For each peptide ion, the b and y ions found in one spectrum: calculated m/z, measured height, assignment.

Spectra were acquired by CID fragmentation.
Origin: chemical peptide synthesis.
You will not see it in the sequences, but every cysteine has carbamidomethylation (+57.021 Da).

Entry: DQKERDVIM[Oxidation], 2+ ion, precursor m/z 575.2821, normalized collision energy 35
166.053	9	y(1)
244.093	11	b(2)
279.137	20	y(2)
329.169	1	b(5)^2
372.188	2	b(3)
378.206	8	y(3)
386.683	2	b(6)^2
389.692	1	y(6)^2
436.217	5	b(7)^2
453.739	36	y(7)^2
492.759	49	b(8)^2
493.233	49	y(4)
501.230	10	b(4)
517.769	100	y(8)^2
649.334	14	y(5)
657.331	6	b(5)
772.358	22	b(6)
778.376	27	y(6)
871.427	30	b(7)
906.471	19	y(7)
984.511	50	b(8)

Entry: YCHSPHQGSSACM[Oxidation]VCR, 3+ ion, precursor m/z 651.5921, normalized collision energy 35
217.613	1	y(3)^2
323.126	1	b(5)^2
324.101	18	b(2)
335.150	7	y(2)
371.146	1	y(5)^2
391.656	8	b(6)^2
434.218	4	y(3)
455.685	7	b(7)^2
461.160	15	b(3)
484.196	10	b(8)^2
493.696	7	y(8)^2
522.207	13	y(9)^2
527.712	14	b(9)^2
548.192	20	b(4)
571.228	13	b(10)^2
581.253	24	y(4)
606.746	33	b(11)^2
645.245	13	b(5)
654.766	6	y(11)^2
686.761	7	b(12)^2
703.292	26	y(12)^2
741.284	31	y(5)
746.808	31	y(13)^2
760.279	7	b(13)^2
782.304	21	b(6)
809.813	14	b(14)^2
812.321	11	y(6)
815.338	100	y(14)^2
889.829	2	b(15)^2
895.353	5	y(15)^2
899.353	15	y(7)
910.362	2	b(7)
967.384	1	b(8)
986.385	4	y(8)
1043.407	24	y(9)
1054.416	3	b(9)
1171.465	4	y(10)
1308.524	1	y(11)
1405.577	2	y(12)

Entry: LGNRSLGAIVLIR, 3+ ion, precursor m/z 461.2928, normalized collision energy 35
171.113	2	b(2)
175.119	3	y(1)
201.147	2	y(3)^2
221.132	1	b(4)^2
250.681	9	y(4)^2
285.156	1	b(3)
288.203	21	y(2)
307.223	24	y(5)^2
321.190	5	b(6)^2
342.742	2	y(6)^2
349.701	2	b(7)^2
371.253	13	y(7)^2
385.219	21	b(8)^2
401.287	61	y(3)
427.795	30	y(8)^2
441.257	2	b(4)
441.761	42	b(9)^2
471.311	1	y(9)^2
491.296	30	b(10)^2
500.355	100	y(4)
528.289	2	b(5)
547.838	13	b(11)^2
549.361	2	y(10)^2
604.380	3	b(12)^2
606.383	10	y(11)^2
613.440	21	y(5)
634.893	16	y(12)^2
641.373	9	b(6)
684.477	3	y(6)
698.394	4	b(7)
741.498	9	y(7)
769.432	31	b(8)
854.582	1	y(8)
882.516	10	b(9)
941.614	1	y(9)
981.584	2	b(10)
1094.668	1	b(11)
1097.715	1	y(10)

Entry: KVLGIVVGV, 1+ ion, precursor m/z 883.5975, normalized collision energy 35
274.176	1	y(3)
341.255	3	b(3)
373.245	1	y(4)
398.276	2	b(4)
486.329	1	y(5)
511.360	24	b(5)
543.350	1	y(6)
610.429	52	b(6)
656.434	5	y(7)
709.497	100	b(7)
755.503	2	y(8)
766.519	27	b(8)

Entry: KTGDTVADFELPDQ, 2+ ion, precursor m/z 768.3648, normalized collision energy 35
230.150	1	b(2)
262.103	2	y(2)
359.156	45	y(3)
402.198	1	b(4)
468.227	1	b(9)^2
472.240	14	y(4)
503.246	1	b(5)
589.290	1	b(11)^2
601.283	3	y(5)
602.314	9	b(6)
637.817	2	b(12)^2
673.352	6	b(7)
695.330	3	b(13)^2
748.351	6	y(6)
788.378	8	b(8)
863.378	3	y(7)
934.415	5	y(8)
935.447	9	b(9)
1033.484	1	y(9)
1064.490	18	b(10)
1134.531	1	y(10)
1177.573	100	b(11)
1249.558	1	y(11)
1274.626	1	b(12)
1306.580	1	y(12)
1389.653	5	b(13)

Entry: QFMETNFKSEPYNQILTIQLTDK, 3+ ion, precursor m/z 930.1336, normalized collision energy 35
262.140	1	y(2)
276.134	2	b(2)
359.211	1	y(6)^2
363.187	11	y(3)
407.175	6	b(3)
476.271	20	y(4)
513.739	2	b(8)^2
536.217	6	b(4)
557.255	1	b(9)^2
604.330	40	y(5)
637.265	8	b(5)
670.303	6	b(11)^2
717.414	45	y(6)
725.401	6	y(12)^2
751.308	10	b(6)
751.835	10	b(12)^2
773.927	100	y(13)^2
808.856	15	b(13)^2
818.462	99	y(7)
838.449	14	y(14)^2
872.885	40	b(14)^2
898.376	42	b(7)
929.427	1	b(15)^2
931.546	10	y(8)
946.012	18	y(16)^2
985.969	17	b(16)^2
1019.546	26	y(17)^2
1026.471	9	b(8)
1044.630	70	y(9)
1076.568	42	y(18)^2
1093.035	10	b(18)^2
1113.503	3	b(9)
1127.092	59	y(19)^2
1157.065	8	b(19)^2
1172.688	32	y(10)
1191.613	38	y(20)^2
1213.607	2	b(20)^2
1242.546	25	b(10)
1257.133	95	y(21)^2
1264.130	4	b(21)^2
1286.731	17	y(11)
1321.644	12	b(22)^2
1330.667	8	y(22)^2
1339.599	2	b(11)
1449.795	2	y(12)
1502.662	4	b(12)
1546.848	17	y(13)
1616.705	4	b(13)
1675.890	1	y(14)
1762.922	1	y(15)
1891.017	1	y(16)

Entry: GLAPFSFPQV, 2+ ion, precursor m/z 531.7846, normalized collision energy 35
171.113	9	b(2)
242.150	34	b(3)
246.145	3	y(2)
339.203	5	b(4)
343.198	96	y(3)
486.271	59	b(5)
490.266	100	y(4)
573.303	95	b(6)
577.298	39	y(5)
720.372	77	b(7)
724.366	7	y(6)
817.424	3	b(8)
821.419	92	y(7)
892.456	7	y(8)
945.483	20	b(9)

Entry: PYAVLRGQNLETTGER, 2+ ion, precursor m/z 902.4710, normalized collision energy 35
261.123	8	b(2)
304.162	1	y(2)
332.160	28	b(3)
361.183	7	y(3)
431.229	17	b(4)
443.251	3	b(8)^2
462.231	9	y(4)
500.272	8	b(9)^2
524.257	2	y(9)^2
544.313	13	b(5)
552.768	1	y(10)^2
563.278	69	y(5)
621.336	4	b(11)^2
630.818	3	y(11)^2
671.859	1	b(12)^2
687.360	7	y(12)^2
692.321	16	y(6)
700.414	36	b(6)
722.383	1	b(13)^2
736.894	7	y(13)^2
757.436	11	b(7)
772.413	22	y(14)^2
805.405	20	y(7)
815.415	9	b(15)^2
853.945	10	y(15)^2
885.494	78	b(8)
919.448	18	y(8)
999.537	19	b(9)
1047.506	10	y(9)
1104.528	99	y(10)
1112.621	23	b(10)
1241.664	100	b(11)
1260.629	3	y(11)
1342.711	17	b(12)
1373.713	1	y(12)
1443.759	9	b(13)
1472.782	1	y(13)
1500.781	6	b(14)
1543.819	2	y(14)
1629.823	51	b(15)
1706.882	1	y(15)

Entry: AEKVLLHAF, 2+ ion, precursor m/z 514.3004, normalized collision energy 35
166.086	15	y(1)
201.087	13	b(2)
214.629	1	b(4)^2
237.123	25	y(2)
244.137	1	y(4)^2
271.171	1	b(5)^2
329.182	11	b(3)
350.213	2	y(6)^2
374.182	50	y(3)
396.242	57	b(7)^2
414.261	100	y(7)^2
428.250	44	b(4)
431.761	84	b(8)^2
478.782	13	y(8)^2
487.266	46	y(4)
541.334	26	b(5)
600.350	67	y(5)
654.419	30	b(6)
699.419	68	y(6)
791.477	43	b(7)
827.514	26	y(7)
862.515	9	b(8)
956.556	1	y(8)

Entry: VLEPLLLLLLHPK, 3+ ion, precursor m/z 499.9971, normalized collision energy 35
147.113	1	y(1)
191.116	1	y(3)^2
213.160	13	b(2)
244.166	4	y(2)
247.658	1	y(4)^2
304.200	2	y(5)^2
342.202	4	b(3)
360.742	1	y(6)^2
381.224	2	y(3)
417.284	2	y(7)^2
439.255	1	b(4)
494.309	14	y(4)
530.368	1	y(9)^2
552.339	1	b(5)
578.894	23	y(10)^2
607.393	20	y(5)
627.913	2	b(11)^2
643.416	100	y(11)^2
665.423	6	b(6)
676.439	1	b(12)^2
699.958	24	y(12)^2
720.477	3	y(6)
778.507	11	b(7)
833.561	1	y(7)
891.591	4	b(8)
946.645	1	y(8)
1004.675	1	b(9)
1156.782	1	y(10)

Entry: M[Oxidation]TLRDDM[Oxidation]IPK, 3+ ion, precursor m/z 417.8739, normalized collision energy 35
147.113	8	y(1)
179.128	1	y(3)^2
244.166	41	y(2)
249.090	16	b(2)
252.646	6	y(4)^2
259.641	6	b(4)^2
310.160	8	y(5)^2
317.155	6	b(5)^2
357.250	34	y(3)
362.174	3	b(3)
367.673	4	y(6)^2
374.668	17	b(6)^2
445.724	24	y(7)^2
448.186	7	b(7)^2
502.266	100	y(8)^2
504.285	19	y(4)
504.728	19	b(8)^2
518.276	3	b(4)
552.790	70	y(9)^2
553.254	70	b(9)^2
619.312	5	y(5)
633.302	3	b(5)
734.339	6	y(6)
748.329	1	b(6)
890.440	1	y(7)
895.365	2	b(7)
1008.449	1	b(8)

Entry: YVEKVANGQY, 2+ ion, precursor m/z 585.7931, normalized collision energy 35
182.081	14	y(1)
263.139	47	b(2)
310.140	8	y(2)
310.176	8	b(5)^2
367.161	19	y(3)
390.206	1	y(7)^2
392.182	18	b(3)
402.716	1	b(7)^2
431.227	6	b(8)^2
454.727	3	y(8)^2
481.204	60	y(4)
495.256	87	b(9)^2
504.261	7	y(9)^2
520.277	14	b(4)
552.241	20	y(5)
619.345	27	b(5)
651.310	15	y(6)
690.382	87	b(6)
779.405	25	y(7)
804.425	49	b(7)
861.446	12	b(8)
908.447	100	y(8)
989.505	48	b(9)
1007.516	4	y(9)